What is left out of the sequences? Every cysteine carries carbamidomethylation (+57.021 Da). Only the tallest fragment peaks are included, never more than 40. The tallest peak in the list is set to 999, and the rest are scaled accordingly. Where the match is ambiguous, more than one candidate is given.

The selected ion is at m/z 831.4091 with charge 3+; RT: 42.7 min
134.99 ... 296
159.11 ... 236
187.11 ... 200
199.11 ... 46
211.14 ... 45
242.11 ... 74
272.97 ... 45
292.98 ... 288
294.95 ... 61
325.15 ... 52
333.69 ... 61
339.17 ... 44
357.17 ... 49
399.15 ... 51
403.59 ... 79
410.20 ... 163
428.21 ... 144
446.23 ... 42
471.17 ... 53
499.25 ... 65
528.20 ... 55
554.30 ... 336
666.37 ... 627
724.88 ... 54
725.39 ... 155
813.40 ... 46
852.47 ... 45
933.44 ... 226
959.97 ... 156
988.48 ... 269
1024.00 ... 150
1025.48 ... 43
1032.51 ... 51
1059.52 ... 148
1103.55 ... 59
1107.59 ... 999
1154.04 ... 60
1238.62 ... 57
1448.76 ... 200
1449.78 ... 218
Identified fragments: 666.37 y6, 333.69 y6 2+, 852.47 y8, 1107.59 y11, 554.30 y11 2+, 1238.62 y12, 1448.76 y14, 724.88 y14 2+, 959.97 y18 2+, 988.48 y19 2+, 1024.00 y20 2+, 1059.52 y21 2+, 187.11 b2, 446.23 b5, 357.17 b4-H2O, 428.21 b5-H2O, 499.25 b6-H2O, 159.11 a2, 199.11 internal PT, 211.14 internal PL, 399.15 internal GPED, 471.17 internal PEDQ[Deamidated], 1449.78 y14 M+1
Rank 1: SVSTAAGPEDQ[Deamidated]PLMPTGSVPHSGLR
Probability: 90%
PTMs: deamidation on Q11; Formula: C105H170N30O38S; Calculated monoisotopic mass: 2491.2013 Da; Precursor mass error: +1.7 ppm; Source protein: Leukocyte immunoglobulin-like receptor subfamily B member 4 (LILRB4, Q8NHJ6); Position in protein: 231-255

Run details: The sample under study is from Homo sapiens. The digestion used trypsin. The technique used to fragment the peptides was HCD.